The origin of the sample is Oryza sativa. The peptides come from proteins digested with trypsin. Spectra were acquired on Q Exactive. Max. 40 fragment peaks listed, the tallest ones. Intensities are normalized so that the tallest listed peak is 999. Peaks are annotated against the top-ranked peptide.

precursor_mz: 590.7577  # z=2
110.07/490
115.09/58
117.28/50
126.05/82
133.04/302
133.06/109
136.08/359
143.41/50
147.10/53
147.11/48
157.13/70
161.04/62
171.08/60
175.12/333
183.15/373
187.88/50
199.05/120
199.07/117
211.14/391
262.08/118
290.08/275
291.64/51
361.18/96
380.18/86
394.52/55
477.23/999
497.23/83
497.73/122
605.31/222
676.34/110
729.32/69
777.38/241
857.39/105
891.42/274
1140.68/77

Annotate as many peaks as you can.
a1 133.04, y1 175.12, a2 262.08, b2 290.08, y3 361.18, y5 605.31, y6 676.34, y7 777.38, y8 891.42

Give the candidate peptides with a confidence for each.
C[Carbamidomethyl]ENTAMLGER - secure